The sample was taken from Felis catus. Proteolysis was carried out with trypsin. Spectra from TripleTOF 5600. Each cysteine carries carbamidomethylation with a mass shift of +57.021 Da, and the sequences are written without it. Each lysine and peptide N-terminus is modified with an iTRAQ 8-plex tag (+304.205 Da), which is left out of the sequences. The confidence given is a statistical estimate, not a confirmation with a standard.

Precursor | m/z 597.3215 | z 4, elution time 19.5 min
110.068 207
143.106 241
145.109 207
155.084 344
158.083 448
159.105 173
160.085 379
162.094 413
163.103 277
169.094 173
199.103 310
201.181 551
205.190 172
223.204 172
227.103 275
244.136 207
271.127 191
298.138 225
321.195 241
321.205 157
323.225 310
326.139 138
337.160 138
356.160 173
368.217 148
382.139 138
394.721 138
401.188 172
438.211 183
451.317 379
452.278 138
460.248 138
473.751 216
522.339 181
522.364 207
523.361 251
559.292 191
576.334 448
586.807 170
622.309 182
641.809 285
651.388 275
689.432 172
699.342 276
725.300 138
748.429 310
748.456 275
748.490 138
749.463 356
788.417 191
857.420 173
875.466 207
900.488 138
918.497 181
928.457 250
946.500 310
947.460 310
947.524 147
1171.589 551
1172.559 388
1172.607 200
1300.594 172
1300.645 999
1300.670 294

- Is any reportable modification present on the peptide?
  The answer is no.

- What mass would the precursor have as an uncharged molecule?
  2385.257 Da [(m/z − 1.00728) × 4].

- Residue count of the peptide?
  It has 18 residues.

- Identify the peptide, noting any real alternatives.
  RDPDSAPEAGPAAVPEAK
Certainty: secure, 99%

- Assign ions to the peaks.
  451.317 → y(1)
522.364 → y(2)
651.388 → y(3)
748.456 → y(4)
576.334 → b(2)
788.417 → b(4)
394.721 → b(4)++
875.466 → b(5)
946.500 → b(6)
473.751 → b(6)++
1172.607 → b(8)
586.807 → b(8)++
622.309 → b(9)++
1300.645 → b(10)
699.342 → b(11)++
641.809 → b(10)-H2O++
918.497 → a(6)

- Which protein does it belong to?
  Adenosine deaminase RNA specific (ADAR, A0ABI7YZ95), residues 315 to 332.

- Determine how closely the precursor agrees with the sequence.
  The calculated m/z equals 597.3260; accordingly, the error equals -7.6 ppm.